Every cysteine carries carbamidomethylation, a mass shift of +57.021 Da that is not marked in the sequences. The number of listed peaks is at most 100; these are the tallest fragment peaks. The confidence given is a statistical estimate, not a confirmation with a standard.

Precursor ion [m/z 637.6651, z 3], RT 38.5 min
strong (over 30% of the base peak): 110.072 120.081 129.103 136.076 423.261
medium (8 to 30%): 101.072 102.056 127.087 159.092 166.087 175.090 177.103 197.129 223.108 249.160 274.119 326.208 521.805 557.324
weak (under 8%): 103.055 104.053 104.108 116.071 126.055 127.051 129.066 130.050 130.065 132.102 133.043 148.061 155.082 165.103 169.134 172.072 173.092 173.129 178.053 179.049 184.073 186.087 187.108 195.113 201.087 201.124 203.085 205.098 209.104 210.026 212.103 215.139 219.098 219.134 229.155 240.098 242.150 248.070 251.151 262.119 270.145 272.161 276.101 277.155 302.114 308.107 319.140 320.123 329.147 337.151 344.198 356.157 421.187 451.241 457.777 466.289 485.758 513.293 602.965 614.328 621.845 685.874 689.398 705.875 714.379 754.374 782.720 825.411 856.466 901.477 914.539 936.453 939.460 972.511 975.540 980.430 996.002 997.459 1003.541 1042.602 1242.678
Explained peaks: y1 +F at 166.087, y2 +G at 223.108, y3 +N at 337.151, b9 at 914.539, b9++ at 457.777, b10 +Q at 1042.602, b10++ at 521.805, b11++ +A at 557.324, b12 +E at 1242.678, b12++ at 621.845, b13++ +Q at 685.874, b14++ +G at 714.379, y2-H2O at 205.098, y3-H2O at 319.140, y3-NH3 at 320.123, b10-NH3++ at 513.293, b14-NH3++ at 705.875, internal QAE at 329.147, immonium Q at 101.072, immonium E at 102.056, immonium F at 120.081
Potential peptides:
1. KAGTRSISLQAEQGFNGF	99%
Modifications: none | Calculated monoisotopic mass: 1909.9646 Da | Matched intensity: 30% | Measured neutral mass: 1909.973 Da | Cleavage: one end was not made by the enzyme | Residues the ladder does not order: K1-L9

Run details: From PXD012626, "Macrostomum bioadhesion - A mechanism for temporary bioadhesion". Material from Macrostomum lignano was analysed. Sample details: strain: DV1; material: tail tissue; extract: deglycosylated. Proteolysis: Lys-N. Spectra were acquired by HCD fragmentation; the instrument was Q Exactive.